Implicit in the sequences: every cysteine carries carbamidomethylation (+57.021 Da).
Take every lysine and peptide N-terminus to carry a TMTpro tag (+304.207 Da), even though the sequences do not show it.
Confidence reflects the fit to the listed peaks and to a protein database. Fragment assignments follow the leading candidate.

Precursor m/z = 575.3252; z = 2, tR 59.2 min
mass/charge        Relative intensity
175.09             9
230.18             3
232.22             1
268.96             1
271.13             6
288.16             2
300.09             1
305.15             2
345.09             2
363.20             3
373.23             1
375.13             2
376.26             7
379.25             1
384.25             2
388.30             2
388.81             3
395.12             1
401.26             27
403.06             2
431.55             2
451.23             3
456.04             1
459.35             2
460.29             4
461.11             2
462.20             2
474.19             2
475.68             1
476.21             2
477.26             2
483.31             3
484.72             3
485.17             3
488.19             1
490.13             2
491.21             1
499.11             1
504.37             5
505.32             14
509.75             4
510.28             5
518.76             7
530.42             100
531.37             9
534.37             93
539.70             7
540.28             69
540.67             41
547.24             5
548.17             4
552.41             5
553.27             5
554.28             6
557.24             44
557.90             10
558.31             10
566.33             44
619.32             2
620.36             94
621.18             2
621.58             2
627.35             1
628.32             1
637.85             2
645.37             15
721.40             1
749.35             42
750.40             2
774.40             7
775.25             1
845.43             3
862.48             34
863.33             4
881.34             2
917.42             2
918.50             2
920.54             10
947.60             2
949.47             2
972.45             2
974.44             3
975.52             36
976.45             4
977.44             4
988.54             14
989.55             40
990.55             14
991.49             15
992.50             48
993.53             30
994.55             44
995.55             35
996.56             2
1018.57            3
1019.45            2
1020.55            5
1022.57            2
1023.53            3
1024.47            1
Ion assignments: 175.09 [y1], 288.16 [y2], 401.26 [y3], 530.42 [y4], 645.37 [y5], 774.40 [y6], 376.26 [b1], 505.32 [b2], 620.36 [b3], 749.35 [b4], 862.48 [b5], 975.52 [b6], 271.13 [y2-NH3], 566.33 [prec-H2O++], 531.37 [y4 13C], 621.18 [b3 13C], 750.40 [b4 13C], 775.25 [y6 13C], 863.33 [b5 13C], 976.45 [b6 13C]
Best hit: AEDELLR [near certain, 99%]
Formula: C43[13C]7H85N11[15N]2O17
Monoisotopic mass: 1148.6362 Da
Share of listed intensity explained: 40%
Cleavages seen: 6 of 6
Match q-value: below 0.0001

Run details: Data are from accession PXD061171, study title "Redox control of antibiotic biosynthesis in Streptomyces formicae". Sample from Streptomyces formicae. Conditions of this sample: material: whole-cell biomass; medium: SFM agar; time: 5 days growth. For digestion, trypsin was used. Acquisition: CID on Orbitrap Eclipse. Fragment tolerance: 0.5 m/z.